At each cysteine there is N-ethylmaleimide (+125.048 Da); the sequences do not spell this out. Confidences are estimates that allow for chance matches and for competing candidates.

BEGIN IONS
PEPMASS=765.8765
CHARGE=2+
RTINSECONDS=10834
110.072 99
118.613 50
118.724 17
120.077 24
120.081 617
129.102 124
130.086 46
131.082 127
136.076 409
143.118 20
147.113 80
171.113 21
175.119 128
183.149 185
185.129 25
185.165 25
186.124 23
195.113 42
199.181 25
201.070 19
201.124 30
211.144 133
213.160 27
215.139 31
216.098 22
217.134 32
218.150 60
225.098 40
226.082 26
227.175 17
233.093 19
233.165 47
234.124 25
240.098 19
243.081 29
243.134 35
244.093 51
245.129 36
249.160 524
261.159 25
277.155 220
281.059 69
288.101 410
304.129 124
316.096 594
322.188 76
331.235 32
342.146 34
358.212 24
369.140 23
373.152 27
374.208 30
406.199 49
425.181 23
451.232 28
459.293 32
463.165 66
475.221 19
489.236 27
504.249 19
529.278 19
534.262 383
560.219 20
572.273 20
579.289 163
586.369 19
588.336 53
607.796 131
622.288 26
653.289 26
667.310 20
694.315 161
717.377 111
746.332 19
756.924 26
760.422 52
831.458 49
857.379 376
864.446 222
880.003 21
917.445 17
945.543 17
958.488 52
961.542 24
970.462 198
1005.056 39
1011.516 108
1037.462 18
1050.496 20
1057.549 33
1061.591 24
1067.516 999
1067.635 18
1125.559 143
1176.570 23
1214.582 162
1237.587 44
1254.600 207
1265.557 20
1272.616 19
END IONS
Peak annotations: 147.11 -> y1+; 218.15 -> y2+; 331.24 -> y3+; 459.29 -> y4+; 588.34 -> y5+; 717.38 -> y6+; 864.45 -> y7+; 1011.52 -> y8+; 1125.56 -> y9+; 1254.60 -> y10+; 277.16 -> b2+; 406.20 -> b3+; 667.31 -> b5+; 129.10 -> y1-H2O+; 130.09 -> y1-NH3+; 201.12 -> y2-NH3+; 249.16 -> a2+; 504.25 -> LENF internal; 120.08 -> immonium F; 136.08 -> immonium Y
Possible sequences:
* YLENFFEEQLAK: almost certain
PTMs: none; Formula: C72H103N15O22; Theoretical neutral mass: 1529.7402 Da; Precursor error: -1.2 ppm; Backbone bonds with an ion: 10 of 11; From protein: Bonus, isoform C (bon, A0A0B4KGE5); Position in protein: 1057-1068; Precursor neutral mass: 1529.738 Da; Residues whose order the peaks leave open: Y1-L2
Probable second peptide in the scan: SCFPLYDQEFR (2+, m/z 765.34): 175.12 -> y1+; 316.10 -> b2+; 322.19 -> y2+; 451.23 -> y3+; 463.17 -> b3+; 560.22 -> b4+; 579.29 -> y4+; 694.32 -> y5+; 857.38 -> y6+; 970.46 -> y7+; 1067.52 -> y8+; 1214.58 -> y9+

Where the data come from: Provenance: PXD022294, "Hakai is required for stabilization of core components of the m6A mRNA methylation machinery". This one is from Drosophila melanogaster. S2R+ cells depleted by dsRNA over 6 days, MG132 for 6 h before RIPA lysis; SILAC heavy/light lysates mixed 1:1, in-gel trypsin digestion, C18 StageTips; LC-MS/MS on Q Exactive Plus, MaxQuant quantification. Experimental condition: strain: S2R+; material: cells; genotype: control knockdown (lacZ dsRNA). The protease here was trypsin. Instrument: Q Exactive Plus (fragmentation by HCD).